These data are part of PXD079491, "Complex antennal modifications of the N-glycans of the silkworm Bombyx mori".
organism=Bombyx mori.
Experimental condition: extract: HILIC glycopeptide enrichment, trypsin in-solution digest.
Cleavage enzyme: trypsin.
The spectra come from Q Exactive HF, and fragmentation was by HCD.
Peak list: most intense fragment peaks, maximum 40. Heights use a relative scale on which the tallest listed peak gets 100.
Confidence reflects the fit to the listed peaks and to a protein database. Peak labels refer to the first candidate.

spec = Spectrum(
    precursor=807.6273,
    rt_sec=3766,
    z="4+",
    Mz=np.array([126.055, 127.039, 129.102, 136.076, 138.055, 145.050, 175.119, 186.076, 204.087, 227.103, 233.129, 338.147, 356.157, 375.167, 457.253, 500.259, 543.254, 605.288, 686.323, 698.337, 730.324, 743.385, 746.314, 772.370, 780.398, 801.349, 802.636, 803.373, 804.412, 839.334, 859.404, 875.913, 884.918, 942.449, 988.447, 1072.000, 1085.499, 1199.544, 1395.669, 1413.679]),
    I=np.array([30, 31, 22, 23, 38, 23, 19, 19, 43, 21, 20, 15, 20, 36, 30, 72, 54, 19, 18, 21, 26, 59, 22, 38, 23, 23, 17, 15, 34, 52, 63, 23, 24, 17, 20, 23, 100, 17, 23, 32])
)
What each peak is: y(1)+ +R = 175.119, y(4)+ +PNN = 500.259, y(7)+ +GSQ = 772.370, y(8)+ +S = 859.404, y(9)+ +E = 988.447, y(10)+ +P = 1085.499, y(10)++ = 543.254, y(11)+ +N = 1199.544, b(6)+ = 743.385, b(13)+ = 1413.679, b(18)++ = 884.918, b(21)++ +PYN = 1072.000, b(11)-H2O++ = 605.288, b(13)-H2O+ = 1395.669, b(13)-H2O++ = 698.337, b(18)-H2O++ = 875.913, p-NH3++++ = 803.373, internal PE = 227.103, internal PGGGS = 356.157, internal PYN = 375.167, immonium Y = 136.076
ID: RPPYTQPGSQDVSPGGGSPYNPESGSQPNNR
Estimated probability: 90%
Modifications: none; Theoretical neutral mass: 3226.4664 Da; Mass error: +4.2 ppm; Cleavages seen: 10 of 30; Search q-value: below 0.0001; Neutral mass: 3226.480 Da; Residues the ladder does not order: R1-Q6, P7-S13, P14-S18, P19-Y20, G25-Q27, P28-N30